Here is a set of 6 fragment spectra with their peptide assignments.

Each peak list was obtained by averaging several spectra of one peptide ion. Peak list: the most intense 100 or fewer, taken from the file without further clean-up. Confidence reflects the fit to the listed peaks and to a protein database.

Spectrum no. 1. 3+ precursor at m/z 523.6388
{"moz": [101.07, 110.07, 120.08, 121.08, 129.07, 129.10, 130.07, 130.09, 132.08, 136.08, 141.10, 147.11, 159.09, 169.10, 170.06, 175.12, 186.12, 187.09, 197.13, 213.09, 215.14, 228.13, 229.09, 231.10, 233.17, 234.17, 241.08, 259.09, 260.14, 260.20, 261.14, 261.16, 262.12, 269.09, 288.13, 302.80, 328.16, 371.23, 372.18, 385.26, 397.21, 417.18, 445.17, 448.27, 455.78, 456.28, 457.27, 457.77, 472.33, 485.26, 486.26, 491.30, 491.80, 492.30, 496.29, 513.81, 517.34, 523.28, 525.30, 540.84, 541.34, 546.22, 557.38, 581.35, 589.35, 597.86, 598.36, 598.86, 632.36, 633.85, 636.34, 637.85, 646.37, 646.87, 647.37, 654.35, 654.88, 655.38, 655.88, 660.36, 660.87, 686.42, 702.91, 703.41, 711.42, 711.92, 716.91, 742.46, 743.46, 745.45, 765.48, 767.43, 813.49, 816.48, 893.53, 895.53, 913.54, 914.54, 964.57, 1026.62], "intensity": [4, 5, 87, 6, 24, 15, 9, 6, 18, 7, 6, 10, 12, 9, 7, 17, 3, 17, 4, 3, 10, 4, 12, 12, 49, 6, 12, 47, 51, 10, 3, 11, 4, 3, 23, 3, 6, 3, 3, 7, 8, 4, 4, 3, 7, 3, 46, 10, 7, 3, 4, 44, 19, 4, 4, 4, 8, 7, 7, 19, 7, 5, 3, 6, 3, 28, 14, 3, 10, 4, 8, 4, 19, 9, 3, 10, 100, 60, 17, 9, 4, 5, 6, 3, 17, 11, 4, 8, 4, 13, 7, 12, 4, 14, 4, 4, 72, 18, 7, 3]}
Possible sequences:
- FLNNVAQALGRPLR: 0.99
Elemental formula: C70H117N23O18
From protein: Uncharacterized protein YkgG (ykgG, P77433)
Annotation:
* 101.07 = Imm-Q
* 120.08 = Imm-F
* 121.08 = Imm-F+i
* 175.12 = y(1)
* 233.17 = a(2)
* 234.17 = a(2)+i
* 261.16 = b(2)
* 328.16 = NNV internal
* 385.26 = y(3)
* 455.78 = y(8)^2
* 456.28 = y(8)^2+i
* 491.30 = y(9)^2
* 491.80 = y(9)^2+i
* 492.30 = y(9)^2+2i
* 540.84 = y(10)^2
* 541.34 = y(10)^2+i
* 581.35 = y(5)-NH3
* 589.35 = y(11)-NH3^2
* 597.86 = y(11)^2
* 598.36 = y(11)^2+i
* 598.86 = y(11)^2+2i
* 646.37 = y(12)-NH3^2
* 646.87 = y(12)-NH3^2+i
* 647.37 = y(12)-NH3^2+2i
* 654.88 = y(12)^2
* 655.38 = y(12)^2+i
* 655.88 = y(12)^2+2i
* 702.91 = y(13)-NH3^2
* 703.41 = y(13)-NH3^2+i
* 711.42 = y(13)^2
* 711.92 = y(13)^2+i
* 765.48 = y(7)-NH3
* 893.53 = y(8)-NH3
* 964.57 = y(9)-NH3

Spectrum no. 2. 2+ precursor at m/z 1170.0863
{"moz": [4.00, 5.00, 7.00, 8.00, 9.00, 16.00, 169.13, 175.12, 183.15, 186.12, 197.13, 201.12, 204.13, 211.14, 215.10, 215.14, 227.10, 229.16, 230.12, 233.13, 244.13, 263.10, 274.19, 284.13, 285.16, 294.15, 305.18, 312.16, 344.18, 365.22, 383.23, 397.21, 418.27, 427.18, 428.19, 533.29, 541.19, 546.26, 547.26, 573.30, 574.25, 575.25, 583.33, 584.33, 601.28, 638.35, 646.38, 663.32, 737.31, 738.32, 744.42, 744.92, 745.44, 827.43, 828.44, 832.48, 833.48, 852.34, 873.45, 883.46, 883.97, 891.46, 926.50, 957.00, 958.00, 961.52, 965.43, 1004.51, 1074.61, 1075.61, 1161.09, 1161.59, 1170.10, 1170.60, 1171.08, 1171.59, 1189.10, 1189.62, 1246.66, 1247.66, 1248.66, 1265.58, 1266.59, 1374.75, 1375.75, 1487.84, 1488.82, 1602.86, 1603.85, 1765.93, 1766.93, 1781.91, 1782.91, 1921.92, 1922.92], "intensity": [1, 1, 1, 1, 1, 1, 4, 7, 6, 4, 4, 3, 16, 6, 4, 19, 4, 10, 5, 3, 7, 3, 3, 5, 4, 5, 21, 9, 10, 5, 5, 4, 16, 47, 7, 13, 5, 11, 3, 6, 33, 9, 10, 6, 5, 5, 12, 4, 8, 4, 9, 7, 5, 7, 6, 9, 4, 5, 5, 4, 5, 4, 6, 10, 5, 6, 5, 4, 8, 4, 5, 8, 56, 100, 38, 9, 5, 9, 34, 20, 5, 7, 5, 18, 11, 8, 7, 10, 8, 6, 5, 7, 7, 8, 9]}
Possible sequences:
- E[-18.0106]TVDFYDLKGDLESVLDLTGK: 0.99
Elemental formula: C105H163N23O37
From protein: Phenylalanine--tRNA ligase beta subunit (pheT, P07395)
Annotation:
* 186.12 = y(2)-H2O
* 197.13 = LT-H2O internal
* 201.12 = TV internal
* 204.13 = y(2)
* 215.10 = VD internal
* 215.14 = LT internal
* 263.10 = DF internal
* 294.15 = b(3)-H2O
* 305.18 = y(3)
* 312.16 = b(3)
* 418.27 = y(4)
* 427.18 = b(4)
* 428.19 = b(4)+i
* 533.29 = y(5)
* 541.19 = DFYD internal
* 546.26 = a(5)
* 547.26 = a(5)+i
* 574.25 = b(5)
* 575.25 = b(5)+i
* 646.38 = y(6)
* 737.31 = b(6)
* 738.32 = b(6)+i
* 744.42 = y(14)^2
* 744.92 = y(14)^2+i
* 745.44 = y(7)
* 832.48 = y(8)
* 833.48 = y(8)+i
* 852.34 = b(7)
* 883.46 = y(16)^2
* 883.97 = y(16)^2+i
* 957.00 = y(17)^2
* 961.52 = y(9)
* 965.43 = b(8)
* 1074.61 = y(10)
* 1075.61 = y(10)+i
* 1161.09 = prec-H2O^2
* 1161.59 = prec-H2O^2+i
* 1170.10 = prec^2
* 1170.60 = prec^2+i
* 1171.08 = prec^2+2i
* 1171.59 = prec^2+3i
* 1246.66 = y(12)
* 1247.66 = y(12)+i
* 1248.66 = y(12)+2i
* 1265.58 = b(11)
* 1266.59 = b(11)+i
* 1374.75 = y(13)
* 1375.75 = y(13)+i
* 1487.84 = y(14)
* 1488.82 = y(14)+i
* 1602.86 = y(15)
* 1603.85 = y(15)+i
* 1765.93 = y(16)
* 1766.93 = y(16)+i
* 1921.92 = b(17)
* 1922.92 = b(17)+i

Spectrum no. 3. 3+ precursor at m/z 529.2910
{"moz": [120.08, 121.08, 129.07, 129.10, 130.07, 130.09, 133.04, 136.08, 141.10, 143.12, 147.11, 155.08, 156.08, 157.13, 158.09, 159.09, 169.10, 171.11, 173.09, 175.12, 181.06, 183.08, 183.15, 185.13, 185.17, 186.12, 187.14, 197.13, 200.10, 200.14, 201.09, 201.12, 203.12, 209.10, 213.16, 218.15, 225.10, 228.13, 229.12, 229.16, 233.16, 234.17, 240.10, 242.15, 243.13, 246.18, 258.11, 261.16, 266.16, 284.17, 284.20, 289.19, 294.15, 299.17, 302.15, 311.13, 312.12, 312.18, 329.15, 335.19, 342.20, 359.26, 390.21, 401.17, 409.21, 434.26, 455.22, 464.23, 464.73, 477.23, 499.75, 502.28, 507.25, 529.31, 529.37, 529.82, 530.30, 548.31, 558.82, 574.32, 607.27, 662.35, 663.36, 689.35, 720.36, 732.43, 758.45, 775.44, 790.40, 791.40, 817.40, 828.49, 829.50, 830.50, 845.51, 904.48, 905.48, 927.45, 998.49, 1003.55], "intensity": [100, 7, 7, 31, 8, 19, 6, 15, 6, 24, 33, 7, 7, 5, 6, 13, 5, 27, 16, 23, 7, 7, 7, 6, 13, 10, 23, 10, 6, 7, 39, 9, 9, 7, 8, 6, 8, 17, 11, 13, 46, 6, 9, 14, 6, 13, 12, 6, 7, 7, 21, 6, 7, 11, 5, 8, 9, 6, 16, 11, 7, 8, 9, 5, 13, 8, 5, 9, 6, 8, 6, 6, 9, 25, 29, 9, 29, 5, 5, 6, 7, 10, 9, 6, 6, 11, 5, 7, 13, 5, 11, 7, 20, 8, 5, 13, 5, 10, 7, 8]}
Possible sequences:
- FITLLAHTDGVEAAK: 0.99
Elemental formula: C72H116N18O22
Annotation:
* 120.08 = Imm-F
* 121.08 = Imm-F+i
* 129.10 = y(1)-H2O
* 130.09 = y(1)-NH3
* 147.11 = y(1)
* 200.14 = y(2)-H2O
* 201.12 = y(2)-NH3
* 218.15 = y(2)
* 233.16 = a(2)
* 234.17 = a(2)+i
* 261.16 = b(2)
* 289.19 = y(3)
* 401.17 = DGVE internal
* 455.22 = y(9)-H2O^2
* 464.23 = y(9)^2
* 464.73 = y(9)^2+i
* 499.75 = y(10)^2
* 574.32 = y(6)
* 689.35 = y(7)
* 790.40 = y(8)
* 791.40 = y(8)+i
* 927.45 = y(9)
* 998.49 = y(10)

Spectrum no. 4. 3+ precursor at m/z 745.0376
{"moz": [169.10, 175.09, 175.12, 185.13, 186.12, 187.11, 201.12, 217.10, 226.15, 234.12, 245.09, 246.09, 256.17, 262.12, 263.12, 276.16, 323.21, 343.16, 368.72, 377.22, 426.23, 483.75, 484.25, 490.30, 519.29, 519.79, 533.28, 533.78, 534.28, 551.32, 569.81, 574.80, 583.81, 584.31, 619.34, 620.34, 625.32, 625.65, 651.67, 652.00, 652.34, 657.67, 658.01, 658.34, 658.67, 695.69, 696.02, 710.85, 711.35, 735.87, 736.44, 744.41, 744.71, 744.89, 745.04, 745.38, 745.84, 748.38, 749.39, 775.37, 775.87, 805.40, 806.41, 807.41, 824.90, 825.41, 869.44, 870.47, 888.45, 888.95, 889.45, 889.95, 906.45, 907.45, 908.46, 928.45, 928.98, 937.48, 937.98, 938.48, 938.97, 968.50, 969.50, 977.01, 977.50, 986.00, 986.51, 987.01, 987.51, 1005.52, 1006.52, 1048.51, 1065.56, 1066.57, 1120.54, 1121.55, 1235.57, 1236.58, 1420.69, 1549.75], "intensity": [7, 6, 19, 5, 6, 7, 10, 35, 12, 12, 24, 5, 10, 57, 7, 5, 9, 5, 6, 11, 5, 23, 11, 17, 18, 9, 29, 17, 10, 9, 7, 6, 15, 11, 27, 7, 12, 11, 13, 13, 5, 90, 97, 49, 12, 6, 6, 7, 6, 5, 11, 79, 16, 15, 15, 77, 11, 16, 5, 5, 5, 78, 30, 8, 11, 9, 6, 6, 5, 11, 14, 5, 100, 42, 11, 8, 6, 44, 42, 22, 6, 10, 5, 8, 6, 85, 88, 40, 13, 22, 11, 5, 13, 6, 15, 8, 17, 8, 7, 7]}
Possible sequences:
- FN[+0.9840]PPKVEGKDDVTGEELTTR: 0.99
Elemental formula: C96H153N25O36
From protein: Adenylate kinase (adk, P69441)
Annotation:
* 175.12 = y(1)
* 186.12 = GK internal
* 201.12 = VT internal
* 226.15 = PK internal
* 245.09 = b(2)-H2O
* 246.09 = b(2)-H2O+i
* 276.16 = y(2)
* 323.21 = PPK internal
* 377.22 = y(3)
* 490.30 = y(4)
* 551.32 = PPKVE internal
* 619.34 = y(5)
* 620.34 = y(5)+i
* 625.32 = y(17)^3
* 625.65 = y(17)^3+i
* 657.67 = y(18)^3
* 658.01 = y(18)^3+i
* 658.34 = y(18)^3+2i
* 658.67 = y(18)^3+3i
* 696.02 = y(19)^3
* 710.85 = y(13)^2
* 711.35 = y(13)^2+i
* 745.04 = prec^3
* 748.38 = y(6)
* 749.39 = y(6)+i
* 775.37 = y(14)^2
* 775.87 = y(14)^2+i
* 805.40 = y(7)
* 806.41 = y(7)+i
* 807.41 = y(7)+2i
* 824.90 = y(15)^2
* 825.41 = y(15)^2+i
* 888.45 = y(8)-H2O
* 888.95 = y(16)^2
* 889.45 = y(16)^2+i
* 889.95 = y(16)^2+2i
* 906.45 = y(8)
* 907.45 = y(8)+i
* 908.46 = y(8)+2i
* 937.48 = y(17)^2
* 937.98 = y(17)^2+i
* 938.48 = y(17)^2+2i
* 938.97 = y(17)^2+3i
* 977.01 = y(18)-H2O^2
* 977.50 = y(18)-H2O^2+i
* 986.00 = y(18)^2
* 986.51 = y(18)^2+i
* 987.01 = y(18)^2+2i
* 987.51 = y(18)^2+3i
* 1005.52 = y(9)
* 1006.52 = y(9)+i
* 1120.54 = y(10)
* 1121.55 = y(10)+i
* 1235.57 = y(11)
* 1236.58 = y(11)+i
* 1420.69 = y(13)
* 1549.75 = y(14)

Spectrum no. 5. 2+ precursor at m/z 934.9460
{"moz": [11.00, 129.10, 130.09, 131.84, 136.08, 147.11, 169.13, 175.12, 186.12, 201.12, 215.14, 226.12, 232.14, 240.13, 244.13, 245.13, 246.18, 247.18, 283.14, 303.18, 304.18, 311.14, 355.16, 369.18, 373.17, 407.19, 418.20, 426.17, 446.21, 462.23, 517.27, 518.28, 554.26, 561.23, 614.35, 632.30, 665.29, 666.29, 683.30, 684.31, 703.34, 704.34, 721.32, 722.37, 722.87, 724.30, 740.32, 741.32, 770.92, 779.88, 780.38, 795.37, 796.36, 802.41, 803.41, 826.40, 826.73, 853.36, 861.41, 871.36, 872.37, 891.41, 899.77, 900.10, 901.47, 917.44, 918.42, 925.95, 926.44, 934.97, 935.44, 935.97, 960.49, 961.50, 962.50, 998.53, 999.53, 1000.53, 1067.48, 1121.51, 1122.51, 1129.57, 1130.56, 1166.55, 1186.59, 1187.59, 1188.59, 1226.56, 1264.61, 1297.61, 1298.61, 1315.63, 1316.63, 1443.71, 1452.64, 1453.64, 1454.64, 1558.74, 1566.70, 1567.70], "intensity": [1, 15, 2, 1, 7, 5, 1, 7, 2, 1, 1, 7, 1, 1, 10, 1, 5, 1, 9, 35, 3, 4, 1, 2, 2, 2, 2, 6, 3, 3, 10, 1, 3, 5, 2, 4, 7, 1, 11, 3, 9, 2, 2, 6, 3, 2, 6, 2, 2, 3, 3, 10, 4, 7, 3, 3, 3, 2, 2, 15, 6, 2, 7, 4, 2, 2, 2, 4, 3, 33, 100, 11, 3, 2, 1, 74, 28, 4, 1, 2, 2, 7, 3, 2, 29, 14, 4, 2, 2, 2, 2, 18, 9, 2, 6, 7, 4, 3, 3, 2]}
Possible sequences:
- FYDKEGMPVVADVDQR: 0.99
Elemental formula: C82H125N21O27S
From protein: Uncharacterized transcriptional regulator YjhU (yjhU, P39356)
Annotation:
* 136.08 = Imm-Y
* 175.12 = y(1)
* 244.13 = DK internal
* 245.13 = DK internal+i
* 283.14 = a(2)
* 303.18 = y(2)
* 304.18 = y(2)+i
* 311.14 = b(2)
* 355.16 = DKE-H2O internal
* 373.17 = DKE internal
* 407.19 = YDK internal
* 418.20 = y(3)
* 426.17 = b(3)
* 446.21 = KEGM internal
* 517.27 = y(4)
* 518.28 = y(4)+i
* 554.26 = b(4)
* 632.30 = y(5)
* 665.29 = b(5)-H2O
* 666.29 = b(5)-H2O+i
* 683.30 = b(5)
* 684.31 = b(5)+i
* 703.34 = y(6)
* 704.34 = y(6)+i
* 722.37 = y(13)^2
* 722.87 = y(13)^2+i
* 740.32 = b(6)
* 741.32 = b(6)+i
* 779.88 = y(14)^2
* 780.38 = y(14)^2+i
* 802.41 = y(7)
* 803.41 = y(7)+i
* 853.36 = b(7)-H2O
* 861.41 = y(15)^2
* 871.36 = b(7)
* 872.37 = b(7)+i
* 901.47 = y(8)
* 925.95 = prec-H2O^2
* 926.44 = prec-H2O^2+i
* 998.53 = y(9)
* 999.53 = y(9)+i
* 1000.53 = y(9)+2i
* 1067.48 = b(9)
* 1129.57 = y(10)
* 1130.56 = y(10)+i
* 1166.55 = b(10)
* 1186.59 = y(11)
* 1187.59 = y(11)+i
* 1188.59 = y(11)+2i
* 1297.61 = y(12)-H2O
* 1298.61 = y(12)-H2O+i
* 1315.63 = y(12)
* 1316.63 = y(12)+i
* 1443.71 = y(13)
* 1558.74 = y(14)
* 1566.70 = b(14)
* 1567.70 = b(14)+i

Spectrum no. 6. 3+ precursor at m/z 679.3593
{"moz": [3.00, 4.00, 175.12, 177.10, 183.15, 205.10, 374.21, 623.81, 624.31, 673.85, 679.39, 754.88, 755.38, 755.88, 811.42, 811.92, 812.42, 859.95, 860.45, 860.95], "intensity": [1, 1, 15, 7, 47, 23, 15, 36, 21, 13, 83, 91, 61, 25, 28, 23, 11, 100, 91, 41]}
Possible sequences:
- FGLPIYVPEREASMLASR: 0.90
Elemental formula: C92H146N24O26S
From protein: T-protein (tyrA, P07023)
Annotation:
* 175.12 = y(1)
* 177.10 = a(2)
* 205.10 = b(2)
* 374.21 = PIY internal
* 623.81 = y(11)^2
* 624.31 = y(11)^2+i
* 754.88 = y(13)^2
* 755.38 = y(13)^2+i
* 755.88 = y(13)^2+2i
* 811.42 = y(14)^2
* 811.92 = y(14)^2+i
* 812.42 = y(14)^2+2i
* 859.95 = y(15)^2
* 860.45 = y(15)^2+i
* 860.95 = y(15)^2+2i

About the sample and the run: Sample source (organism): Escherichia coli. Tandem mass spectra were obtained by HCD.